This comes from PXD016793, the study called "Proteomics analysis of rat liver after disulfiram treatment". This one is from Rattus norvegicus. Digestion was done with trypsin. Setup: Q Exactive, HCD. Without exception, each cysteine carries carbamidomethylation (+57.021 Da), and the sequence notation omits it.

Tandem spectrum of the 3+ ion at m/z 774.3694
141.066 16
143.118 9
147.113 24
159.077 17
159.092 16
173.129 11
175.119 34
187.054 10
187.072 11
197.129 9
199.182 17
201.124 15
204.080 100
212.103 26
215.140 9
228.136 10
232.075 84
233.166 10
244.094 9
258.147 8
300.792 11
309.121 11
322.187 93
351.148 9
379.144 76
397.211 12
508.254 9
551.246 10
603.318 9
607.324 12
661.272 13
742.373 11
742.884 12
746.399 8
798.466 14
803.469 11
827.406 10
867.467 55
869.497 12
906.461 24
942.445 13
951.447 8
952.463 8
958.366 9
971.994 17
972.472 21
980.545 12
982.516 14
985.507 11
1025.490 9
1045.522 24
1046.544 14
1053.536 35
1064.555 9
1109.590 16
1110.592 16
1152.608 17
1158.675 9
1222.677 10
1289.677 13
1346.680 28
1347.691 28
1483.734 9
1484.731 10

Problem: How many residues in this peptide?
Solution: Residue count: 21.

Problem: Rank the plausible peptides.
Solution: {"CAFMGSLAHGHVADFLVADFR": "99%"}

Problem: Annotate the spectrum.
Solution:
159.08: int. AD-CO
173.13: int. SL-CO
175.12: y1
187.07: int. AD
201.12: int. SL
204.08: a2
232.08: b2
258.15: int. GSL
322.19: y2
351.15: a3
379.14: b3
508.25: y4
607.32: y5
742.37: y13(2+)
867.47: y7
906.46: y17(2+)
971.99: y18(2+)
982.52: y8
1045.52: y19(2+)
1053.54: y9
1152.61: y10
1289.68: y11
1346.68: y12
1347.69: y12 isotope
1483.73: y13
1484.73: y13 isotope

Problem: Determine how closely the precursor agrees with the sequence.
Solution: The m/z should be 774.3700 in theory, so the error is -0.8 ppm.

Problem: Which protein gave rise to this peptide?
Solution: Ketohexokinase (Khk, Q02974), residues 57 to 77.

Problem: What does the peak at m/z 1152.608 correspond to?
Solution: The ion y10 gives the peak at m/z 1152.608; it corresponds to the last 10 residues (VADFLVADFR), charge 1+.

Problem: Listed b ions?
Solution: b2 and b3.